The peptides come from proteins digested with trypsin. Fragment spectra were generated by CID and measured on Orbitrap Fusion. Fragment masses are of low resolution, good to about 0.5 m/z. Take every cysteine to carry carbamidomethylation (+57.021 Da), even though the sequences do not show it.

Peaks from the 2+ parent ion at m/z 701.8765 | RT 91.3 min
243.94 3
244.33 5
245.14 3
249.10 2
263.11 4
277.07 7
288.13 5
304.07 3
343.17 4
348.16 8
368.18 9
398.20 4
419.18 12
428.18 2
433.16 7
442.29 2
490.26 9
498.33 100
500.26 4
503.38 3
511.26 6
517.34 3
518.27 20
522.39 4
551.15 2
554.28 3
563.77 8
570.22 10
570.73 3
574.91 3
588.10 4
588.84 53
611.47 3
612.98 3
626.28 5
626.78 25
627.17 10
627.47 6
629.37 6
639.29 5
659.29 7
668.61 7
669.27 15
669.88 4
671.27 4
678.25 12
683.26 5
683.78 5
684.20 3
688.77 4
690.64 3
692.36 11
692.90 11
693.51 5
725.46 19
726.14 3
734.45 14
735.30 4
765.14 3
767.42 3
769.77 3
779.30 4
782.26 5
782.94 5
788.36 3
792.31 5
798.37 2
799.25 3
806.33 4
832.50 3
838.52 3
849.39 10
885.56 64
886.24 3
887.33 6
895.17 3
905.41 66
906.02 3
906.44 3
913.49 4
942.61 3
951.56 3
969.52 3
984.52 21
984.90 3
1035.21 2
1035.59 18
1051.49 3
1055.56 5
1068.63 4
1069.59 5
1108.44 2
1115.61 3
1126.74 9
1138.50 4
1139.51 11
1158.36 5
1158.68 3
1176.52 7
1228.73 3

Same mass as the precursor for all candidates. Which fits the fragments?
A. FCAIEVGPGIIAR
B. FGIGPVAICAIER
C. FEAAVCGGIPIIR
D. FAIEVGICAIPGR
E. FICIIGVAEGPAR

Final answer: C, FEAAVCGGIPIIR.

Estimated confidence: 99%
Assignments:
mz,ion
288.13,y2
498.33,y4
611.47,y5
725.46,y7
885.56,y8
984.52,y9
1055.56,y10
1126.74,y11
563.77,y11^2
277.07,b2
348.16,b3
419.18,b4
518.27,b5
678.25,b6
792.31,b8
905.41,b9
1115.61,b11
1228.73,b12
500.26,b5-18
887.33,b9-18
249.10,a2
490.26,a5
692.90,prec-18^2